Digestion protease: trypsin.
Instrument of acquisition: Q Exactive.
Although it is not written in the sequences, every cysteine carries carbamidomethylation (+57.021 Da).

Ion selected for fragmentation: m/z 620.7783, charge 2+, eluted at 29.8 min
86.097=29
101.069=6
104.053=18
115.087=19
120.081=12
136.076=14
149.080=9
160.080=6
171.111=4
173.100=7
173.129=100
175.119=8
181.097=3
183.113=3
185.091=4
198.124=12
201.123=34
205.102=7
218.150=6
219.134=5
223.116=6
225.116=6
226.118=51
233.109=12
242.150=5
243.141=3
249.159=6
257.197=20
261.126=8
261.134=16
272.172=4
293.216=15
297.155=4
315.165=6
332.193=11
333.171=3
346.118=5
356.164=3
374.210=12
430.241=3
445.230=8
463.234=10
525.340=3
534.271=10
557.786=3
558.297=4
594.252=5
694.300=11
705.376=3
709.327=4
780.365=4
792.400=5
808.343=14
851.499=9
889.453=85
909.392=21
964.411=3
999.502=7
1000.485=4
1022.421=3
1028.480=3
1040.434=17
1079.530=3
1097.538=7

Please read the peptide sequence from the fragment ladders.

The neutral mass is 1239.542 Da for the 2+ precursor at m/z 620.7783.

From the C-terminus, the y series, with water plus one proton (19.018) as its origin:
y2 218.150: +199.132 = a gap, perhaps A + K
y3 332.193: +114.043 = N
y4 463.234: +131.041 = M
y5 534.271: +71.037 = A
y6 694.300: +160.029 = C(+57.02)
y7 808.343: +114.043 = N
y8 909.392: +101.049 = T
y9 1040.434: +131.042 = M
Interval from the last y ion to the full peptide (MH+): 200.12 = a gap, perhaps L/I + S, or T + V

What the steps support is [200.12 Da]MTNCAMN[199.132 Da]; they leave the rest open.

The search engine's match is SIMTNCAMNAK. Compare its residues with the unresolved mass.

SI weighs 200.116, for the gap of 200.12.
AK weighs 199.132, for the gap of 199.132.
Whole peptide: calculated 1239.541 Da, measured 1239.542.

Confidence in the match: 0.99
Explained peaks: 218.150 [y2]; 332.193 [y3]; 463.234 [y4]; 534.271 [y5]; 694.300 [y6]; 808.343 [y7]; 909.392 [y8]; 1040.434 [y9]; 201.123 [b2]; 315.165 [y3-NH3]; 1022.421 [y9-H2O]; 183.113 [b2-H2O]; 173.129 [a2]; 346.118 [internal-NCA]; 86.097 [immonium L/I]; 104.053 [immonium M]